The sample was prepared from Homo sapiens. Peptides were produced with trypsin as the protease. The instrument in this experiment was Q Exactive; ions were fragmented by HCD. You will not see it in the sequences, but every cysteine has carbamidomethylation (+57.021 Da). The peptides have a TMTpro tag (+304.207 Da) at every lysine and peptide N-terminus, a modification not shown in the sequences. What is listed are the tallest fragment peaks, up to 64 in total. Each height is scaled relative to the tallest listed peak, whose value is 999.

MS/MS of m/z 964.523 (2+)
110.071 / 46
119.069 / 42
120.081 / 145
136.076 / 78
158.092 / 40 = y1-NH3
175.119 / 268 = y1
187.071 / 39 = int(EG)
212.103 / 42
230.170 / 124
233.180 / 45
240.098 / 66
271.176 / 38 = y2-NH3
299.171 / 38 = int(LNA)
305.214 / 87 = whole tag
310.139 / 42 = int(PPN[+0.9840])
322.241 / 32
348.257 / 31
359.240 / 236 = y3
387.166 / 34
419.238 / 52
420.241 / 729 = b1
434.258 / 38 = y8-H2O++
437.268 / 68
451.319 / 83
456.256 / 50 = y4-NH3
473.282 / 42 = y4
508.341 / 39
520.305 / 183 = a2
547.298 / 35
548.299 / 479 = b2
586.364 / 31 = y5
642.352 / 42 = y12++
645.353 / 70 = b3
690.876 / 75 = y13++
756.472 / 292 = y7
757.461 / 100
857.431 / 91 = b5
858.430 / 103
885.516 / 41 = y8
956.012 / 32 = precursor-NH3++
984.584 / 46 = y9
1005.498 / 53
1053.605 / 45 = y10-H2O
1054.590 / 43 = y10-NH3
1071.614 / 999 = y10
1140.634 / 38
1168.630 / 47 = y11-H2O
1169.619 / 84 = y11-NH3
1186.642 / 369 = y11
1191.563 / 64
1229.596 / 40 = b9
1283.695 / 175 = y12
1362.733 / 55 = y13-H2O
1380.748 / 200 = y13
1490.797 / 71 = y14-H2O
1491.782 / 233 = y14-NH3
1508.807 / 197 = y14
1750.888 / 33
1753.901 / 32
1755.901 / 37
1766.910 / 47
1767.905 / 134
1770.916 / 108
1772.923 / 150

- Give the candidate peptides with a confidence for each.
  DQPPN[+0.9840]SVEGLLNALR [99%]

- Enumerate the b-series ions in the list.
  b1, b2, b3, b5 and b9.